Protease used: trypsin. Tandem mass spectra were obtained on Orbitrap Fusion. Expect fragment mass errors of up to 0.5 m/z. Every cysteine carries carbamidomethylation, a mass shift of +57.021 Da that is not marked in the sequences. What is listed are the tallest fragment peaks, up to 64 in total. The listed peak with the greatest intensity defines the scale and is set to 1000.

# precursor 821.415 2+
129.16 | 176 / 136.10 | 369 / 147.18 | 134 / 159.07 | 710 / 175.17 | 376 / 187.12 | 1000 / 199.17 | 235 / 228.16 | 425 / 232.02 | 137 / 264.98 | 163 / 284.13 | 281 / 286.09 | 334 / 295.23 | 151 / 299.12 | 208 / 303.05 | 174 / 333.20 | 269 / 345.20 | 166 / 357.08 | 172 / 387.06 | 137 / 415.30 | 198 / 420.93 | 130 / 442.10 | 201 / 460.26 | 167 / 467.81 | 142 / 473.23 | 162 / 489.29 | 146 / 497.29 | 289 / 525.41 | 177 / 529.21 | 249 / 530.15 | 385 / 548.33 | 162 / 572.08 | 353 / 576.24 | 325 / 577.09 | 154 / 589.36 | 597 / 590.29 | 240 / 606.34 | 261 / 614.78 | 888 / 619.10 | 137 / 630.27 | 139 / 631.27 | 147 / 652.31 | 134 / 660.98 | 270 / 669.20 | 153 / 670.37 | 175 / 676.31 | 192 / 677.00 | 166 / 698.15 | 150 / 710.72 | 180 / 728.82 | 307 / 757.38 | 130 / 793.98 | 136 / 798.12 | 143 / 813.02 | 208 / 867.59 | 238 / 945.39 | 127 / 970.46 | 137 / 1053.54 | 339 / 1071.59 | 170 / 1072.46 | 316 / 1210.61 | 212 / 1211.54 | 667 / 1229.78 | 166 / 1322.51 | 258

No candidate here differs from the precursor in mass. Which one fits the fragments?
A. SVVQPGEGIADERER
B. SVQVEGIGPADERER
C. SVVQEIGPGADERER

Answer: A (SVVQPGEGIADERER).

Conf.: 99%
Assignments: 159.07 (a2+), 175.17 (y1+), 187.12 (b2+), 286.09 (b3+), 460.26 (y3+), 473.23 (y8++), 589.36 (y4+), 590.29 (y4+ iso1), 614.78 (y11++), 728.82 (y13++), 757.38 (y6-H2O+), 867.59 (b9+), 945.39 (y8+), 1053.54 (b11+), 1210.61 (y11-H2O+)